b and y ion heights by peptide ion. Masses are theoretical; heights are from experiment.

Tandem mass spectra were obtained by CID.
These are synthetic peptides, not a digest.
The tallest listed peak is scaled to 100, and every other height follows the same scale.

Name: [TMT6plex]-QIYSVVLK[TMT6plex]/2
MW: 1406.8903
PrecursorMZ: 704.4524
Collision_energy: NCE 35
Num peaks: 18
344.25 9 y4++
358.23 79 b1
376.28 100 y1
387.77 21 y5++
469.30 1 y6++
471.31 54 b2
489.36 64 y2
525.84 1 y7++
588.43 44 y3
634.38 42 b3
687.50 73 y4
721.41 17 b4
774.53 35 y5
820.48 20 b5
919.55 32 b6
937.59 56 y6
1032.63 16 b7
1050.68 28 y7

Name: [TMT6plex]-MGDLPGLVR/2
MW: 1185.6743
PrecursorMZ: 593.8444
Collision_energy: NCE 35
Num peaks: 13
175.12 3 y1
361.21 5 b1
418.23 2 b2
444.29 2 y4
533.26 100 b3
541.35 8 y5
646.34 15 b4
654.43 95 y6
769.46 2 y7
800.42 11 b6
826.48 9 y8
913.50 13 b7
1012.57 9 b8

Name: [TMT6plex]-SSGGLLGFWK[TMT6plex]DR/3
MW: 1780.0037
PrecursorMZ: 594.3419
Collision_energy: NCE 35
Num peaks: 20
175.12 5 y1
317.20 1 b1
417.25 1 y4++
490.78 2 y5++
518.28 4 b4
519.29 3 y6++
575.83 4 y7++
631.36 11 b5
632.37 3 y8++
647.40 1 y3
660.88 1 y9++
689.40 3 y10++
732.91 4 y11++
744.45 4 b6
746.44 5 b10++
801.47 6 b7
803.95 100 b11++
833.48 1 y4
948.54 3 b8
1037.57 2 y6

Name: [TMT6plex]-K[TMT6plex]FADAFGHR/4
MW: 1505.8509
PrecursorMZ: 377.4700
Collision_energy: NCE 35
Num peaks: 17
156.59 4 y2++
175.12 6 y1
185.10 5 y3++
258.64 15 y4++
294.16 35 y5++
312.18 9 y2
351.67 2 y6++
367.75 7 b2++
369.20 55 y3
403.27 7 b3++
444.92 4 b8+++
460.78 83 b4++
496.30 100 b5++
516.27 11 y4
569.84 6 b6++
587.43 1 b1
598.35 6 b7++

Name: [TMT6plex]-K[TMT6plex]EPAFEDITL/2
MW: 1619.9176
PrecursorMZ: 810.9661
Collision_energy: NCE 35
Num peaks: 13
516.32 3 b5++
580.84 5 b6++
587.43 2 b1
638.35 100 b7++
694.89 45 b8++
716.47 6 b2
745.42 27 b9++
884.56 1 b4
905.46 2 y8
1031.63 1 b5
1160.67 1 b6
1275.70 1 b7
1388.78 1 b8

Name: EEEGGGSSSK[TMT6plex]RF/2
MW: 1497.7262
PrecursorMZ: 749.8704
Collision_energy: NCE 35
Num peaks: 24
322.19 2 y2
388.14 3 b3
445.16 3 b4
470.77 3 y6++
499.29 3 y7++
502.18 3 b5
527.80 4 y8++
556.31 85 y9++
559.20 4 b6
589.28 2 b10++
620.83 100 y10++
646.23 5 b7
667.33 56 b11++
679.45 5 y3
685.35 68 y11++
733.26 17 b8
766.48 2 y4
853.51 4 y5
940.54 2 y6
997.56 2 y7
1054.58 3 y8
1111.61 8 y9
1177.55 3 b10
1240.65 3 y10

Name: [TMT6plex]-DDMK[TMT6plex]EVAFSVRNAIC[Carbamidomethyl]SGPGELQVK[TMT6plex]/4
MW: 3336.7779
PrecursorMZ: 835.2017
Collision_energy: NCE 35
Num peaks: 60
345.20 3 b1
376.28 17 y1
460.22 9 b2
474.76 2 b4++
475.34 20 y2
500.31 6 y7++
528.82 1 y8++
539.29 8 b5++
579.65 2 b11+++
586.66 9 y14+++
588.82 6 b6++
603.40 21 y3
617.67 2 b12+++
624.34 7 b7++
641.35 2 b13+++
652.35 1 y10++
679.04 3 b14+++
697.87 4 b8++
716.49 17 y4
732.38 5 b15+++
741.39 2 b9++
761.39 6 b16+++
780.40 18 b17+++
790.92 2 b10++
797.43 1 y20+++
801.43 1 y13++
812.75 4 b18+++
845.53 3 y5
868.97 3 b11++
874.77 100 b20+++
879.48 1 y14++
902.55 5 y6
912.47 63 b21+++
916.51 3 y21+++
926.00 1 b12++
929.01 1 y15++
948.52 2 b4
955.15 69 b22+++
960.19 38 y22+++
961.51 10 b13++
972.53 3 y16++
988.18 34 b23+++
998.54 6 y23+++
999.60 8 y7
1018.06 9 b14++
1046.06 3 y17++
1056.63 6 y8
1081.58 8 y18++
1098.07 2 b15++
1131.12 6 y19++
1141.59 5 b16++
1143.66 2 y9
1170.10 24 b17++
1176.63 1 b6
1195.64 2 y20++
1247.67 5 b7
1303.69 2 y10
1311.66 13 b20++
1368.20 6 b21++
1432.23 2 b22++

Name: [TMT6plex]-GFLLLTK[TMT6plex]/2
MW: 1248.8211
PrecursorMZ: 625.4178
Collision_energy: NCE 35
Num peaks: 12
287.19 14 b1
376.28 55 y1
434.26 41 b2
477.32 57 y2
547.34 67 b3
590.41 64 y3
660.43 62 b4
703.49 55 y4
773.51 100 b5
816.58 64 y5
874.56 21 b6
963.64 10 y6